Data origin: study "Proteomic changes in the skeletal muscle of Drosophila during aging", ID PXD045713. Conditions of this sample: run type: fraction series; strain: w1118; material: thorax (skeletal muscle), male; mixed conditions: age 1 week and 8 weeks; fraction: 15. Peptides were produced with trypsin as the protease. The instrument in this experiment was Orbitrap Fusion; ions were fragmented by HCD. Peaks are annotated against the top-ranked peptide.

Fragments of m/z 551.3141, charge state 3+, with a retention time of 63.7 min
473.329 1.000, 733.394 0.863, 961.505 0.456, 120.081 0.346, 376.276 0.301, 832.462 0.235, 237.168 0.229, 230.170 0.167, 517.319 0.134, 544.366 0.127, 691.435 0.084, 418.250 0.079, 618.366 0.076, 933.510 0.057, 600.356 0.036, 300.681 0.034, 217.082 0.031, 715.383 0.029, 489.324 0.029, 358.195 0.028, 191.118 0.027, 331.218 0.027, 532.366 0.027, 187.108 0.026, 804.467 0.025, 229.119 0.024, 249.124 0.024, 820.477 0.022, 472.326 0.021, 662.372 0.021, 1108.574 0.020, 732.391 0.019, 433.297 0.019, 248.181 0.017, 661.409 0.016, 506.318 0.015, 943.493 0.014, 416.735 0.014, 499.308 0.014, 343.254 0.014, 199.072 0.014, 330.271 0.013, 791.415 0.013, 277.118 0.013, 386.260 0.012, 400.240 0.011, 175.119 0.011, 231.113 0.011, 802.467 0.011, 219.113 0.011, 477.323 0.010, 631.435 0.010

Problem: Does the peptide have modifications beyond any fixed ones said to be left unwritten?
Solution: Yes. Mods: a TMT 6/10/11-plex tag on the N-terminus and a TMT 6/10/11-plex tag on K11.

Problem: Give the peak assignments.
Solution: 120.081 -> imm(F), 187.108 -> int(SV), 191.118 -> int(FA-CO), 199.072 -> int(TD-H2O), 217.082 -> int(TD), 219.113 -> int(FA), 229.119 -> int(VE), 230.170 -> intact tag, 237.168 -> y2(2+), 249.124 -> int(EF-CO), 277.118 -> int(EF), 331.218 -> b1, 376.276 -> y1, 400.240 -> b2-H2O, 418.250 -> b2, 473.329 -> y2, 489.324 -> a3, 499.308 -> b3-H2O, 517.319 -> b3, 544.366 -> y3, 600.356 -> b4-H2O, 618.366 -> b4, 691.435 -> y4, 715.383 -> b5-H2O, 733.394 -> b5, 802.467 -> y5-H2O, 804.467 -> a6, 820.477 -> y5, 832.462 -> b6, 933.510 -> a7, 943.493 -> b7-H2O, 961.505 -> b7, 1108.574 -> b8

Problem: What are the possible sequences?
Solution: [+229.1629]-TSVTDVEFAPK[+229.1629], probability 0.99

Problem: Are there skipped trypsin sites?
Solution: Count: 0.

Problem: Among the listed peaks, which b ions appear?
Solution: b1, b2, b3, b4, b5, b6, b7 and b8.

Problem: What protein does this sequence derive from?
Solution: Nucleoporin seh1 (Nup44A, Q7K2X8), residues 115 to 125.

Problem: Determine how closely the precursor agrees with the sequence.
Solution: The computed m/z is 551.3151; the error is therefore -1.8 ppm.